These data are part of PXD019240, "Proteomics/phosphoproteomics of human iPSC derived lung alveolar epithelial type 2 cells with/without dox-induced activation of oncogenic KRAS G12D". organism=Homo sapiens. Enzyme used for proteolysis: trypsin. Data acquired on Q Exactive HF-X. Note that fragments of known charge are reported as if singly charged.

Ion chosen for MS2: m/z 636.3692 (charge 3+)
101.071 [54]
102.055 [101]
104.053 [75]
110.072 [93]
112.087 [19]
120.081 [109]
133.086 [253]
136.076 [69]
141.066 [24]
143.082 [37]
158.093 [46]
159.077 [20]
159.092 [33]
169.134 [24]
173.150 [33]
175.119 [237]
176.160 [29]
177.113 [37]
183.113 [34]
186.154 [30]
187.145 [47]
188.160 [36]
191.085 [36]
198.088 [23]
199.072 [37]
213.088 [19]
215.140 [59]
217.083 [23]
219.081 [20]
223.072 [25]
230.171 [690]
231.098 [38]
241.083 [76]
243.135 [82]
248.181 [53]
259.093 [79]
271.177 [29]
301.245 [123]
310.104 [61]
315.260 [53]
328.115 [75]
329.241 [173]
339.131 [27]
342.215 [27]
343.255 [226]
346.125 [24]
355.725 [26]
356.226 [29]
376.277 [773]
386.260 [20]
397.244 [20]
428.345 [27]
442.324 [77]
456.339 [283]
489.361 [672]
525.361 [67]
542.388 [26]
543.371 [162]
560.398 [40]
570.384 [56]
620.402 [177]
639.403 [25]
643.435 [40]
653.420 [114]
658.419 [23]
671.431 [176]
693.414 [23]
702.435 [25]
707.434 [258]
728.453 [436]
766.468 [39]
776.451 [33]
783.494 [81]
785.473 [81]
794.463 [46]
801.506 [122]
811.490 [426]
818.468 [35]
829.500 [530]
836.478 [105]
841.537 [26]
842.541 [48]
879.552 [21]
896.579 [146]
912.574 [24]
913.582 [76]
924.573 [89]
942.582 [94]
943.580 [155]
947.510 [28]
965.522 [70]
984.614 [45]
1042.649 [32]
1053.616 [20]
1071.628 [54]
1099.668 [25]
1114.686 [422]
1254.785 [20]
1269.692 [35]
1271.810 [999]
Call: [TMT6plex]-LISQGTIEESMLK[TMT6plex] [99%]
Elemental formula: C78[13C]8H149N17[15N]2O26S
Calculated monoisotopic mass: 1906.0851 Da
Precursor error: +0.4 ppm
Cleavages seen: 12 of 12
Protein match: SWI/SNF-related matrix-associated actin-dependent regulator of chromatin subfamily A containing DEAD/H box 1 (SMARCAD1, Q9H4L7)
Order not fixed by the main ion series: none
Matched peaks:
376.277	y1
230.171	tag ion
489.361	y2
829.500	b6
728.453	b5
811.490	b6-H2O
456.339	b2
707.434	y4
343.255	b1
620.402	y3
671.431	b4
543.371	b3
801.506	a6
653.420	b4-H2O
836.478	y5
102.055	immonium E
942.582	b7
924.573	b7-H2O
243.135	int(IE)
259.093	int(EE)
241.083	int(EE-H2O)
104.053	immonium M
328.115	int(EES-H2O)
965.522	y6
525.361	b3-H2O
215.140	int(TI)
1071.628	b8
101.071	immonium Q
315.260	a1
187.145	int(TI-CO)
643.435	a4
231.098	int(EE-CO)
199.072	int(ES-H2O)
191.085	int(SM-CO)
818.468	y5-H2O
1269.692	b10-H2O
947.510	y6-H2O
428.345	a2
141.066	int(GT-H2O)
346.125	int(EES)
217.083	int(ES)
1053.616	b8-H2O
219.081	int(SM)
159.077	int(GT)